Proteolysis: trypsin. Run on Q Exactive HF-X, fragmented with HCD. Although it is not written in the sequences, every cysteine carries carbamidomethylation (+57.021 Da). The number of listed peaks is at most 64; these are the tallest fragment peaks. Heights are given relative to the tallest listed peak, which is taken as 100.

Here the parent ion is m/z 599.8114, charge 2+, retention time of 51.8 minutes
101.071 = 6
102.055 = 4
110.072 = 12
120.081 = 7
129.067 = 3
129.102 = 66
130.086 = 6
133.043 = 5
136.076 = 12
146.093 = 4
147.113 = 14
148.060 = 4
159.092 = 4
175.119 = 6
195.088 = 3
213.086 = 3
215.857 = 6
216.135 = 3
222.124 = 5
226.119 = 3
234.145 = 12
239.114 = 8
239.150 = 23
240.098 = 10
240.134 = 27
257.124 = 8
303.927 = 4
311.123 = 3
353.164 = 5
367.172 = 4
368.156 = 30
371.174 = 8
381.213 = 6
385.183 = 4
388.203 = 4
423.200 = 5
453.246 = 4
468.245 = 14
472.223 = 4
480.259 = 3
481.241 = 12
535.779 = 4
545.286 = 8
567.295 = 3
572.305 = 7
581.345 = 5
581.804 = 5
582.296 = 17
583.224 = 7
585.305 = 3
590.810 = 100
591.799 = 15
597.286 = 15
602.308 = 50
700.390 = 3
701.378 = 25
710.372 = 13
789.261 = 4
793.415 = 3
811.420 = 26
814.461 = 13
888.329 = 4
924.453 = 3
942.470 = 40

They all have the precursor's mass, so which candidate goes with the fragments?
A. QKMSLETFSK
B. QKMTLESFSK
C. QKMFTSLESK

B fits best. Count the b and y ions that match: 7 for A, 9 for B and 6 for C.

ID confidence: very high
Fragment assignments:
mz,ion
101.07,a1
102.06,E immonium
120.08,F immonium
129.10,y1-H2O
130.09,y1-NH3
147.11,y1
216.14,y2-H2O
234.15,y2
239.15,b2-H2O
240.13,b2-NH3
371.17,b3-NH3
381.21,y3
388.20,b3
468.25,y4
472.22,b4-NH3
535.78,y9++
585.31,b5-NH3
590.81,p-H2O++
597.29,y5
710.37,y6
793.42,y7-H2O
811.42,y7
924.45,y8-H2O